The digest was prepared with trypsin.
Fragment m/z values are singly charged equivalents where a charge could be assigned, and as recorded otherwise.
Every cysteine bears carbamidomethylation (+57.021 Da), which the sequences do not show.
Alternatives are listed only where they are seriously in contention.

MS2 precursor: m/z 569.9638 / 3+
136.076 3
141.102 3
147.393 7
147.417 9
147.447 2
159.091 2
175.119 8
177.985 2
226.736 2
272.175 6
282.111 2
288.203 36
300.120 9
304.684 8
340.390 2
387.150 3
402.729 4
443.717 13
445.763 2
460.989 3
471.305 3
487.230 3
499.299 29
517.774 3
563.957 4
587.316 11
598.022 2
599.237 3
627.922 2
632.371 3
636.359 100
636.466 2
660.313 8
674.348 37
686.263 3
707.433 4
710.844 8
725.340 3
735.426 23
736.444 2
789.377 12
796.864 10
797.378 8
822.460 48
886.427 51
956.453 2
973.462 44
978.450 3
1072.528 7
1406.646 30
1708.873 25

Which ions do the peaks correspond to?
- y1 +R, 175.119
- y2 +L, 288.203
- y5 +PSD, 587.316
- y6 +S, 674.348
- y7 +D, 789.377
- y8 +P, 886.427
- y8^2+, 443.717
- y9 +S, 973.462
- y9^2+, 487.230
- y10 +V, 1072.528
- b4, 499.299
- b5 +H, 636.359
- b6 +V, 735.426
- b7 +S, 822.460
- b9^2+ +PD, 517.774
- b13^2+, 710.844
- b7-H2O^2+, 402.729
- a4, 471.305
- a6, 707.433
- prec-H2O^3+, 563.957
- int SPD-H2O, 282.111
- int SPD, 300.120
- int SPDS, 387.150

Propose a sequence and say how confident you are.
RQTIHVSPDSPSDLR (high)

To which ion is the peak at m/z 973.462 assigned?
The identity of the m/z 973.462 peak is y9: the last 9 residues (SPDSPSDLR), charge 1+.

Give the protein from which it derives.
DENN domain-containing protein Crag isoform X1 (LOC118274167, A0A9R0DBY9, Spodoptera frugiperda), residues 1013 to 1027; it is shared, with other genes numbering 1.

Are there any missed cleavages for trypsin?
Missed sites: 1, after R1.

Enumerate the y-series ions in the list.
y1, y2, y5, y6, y7, y8, y9 and y10.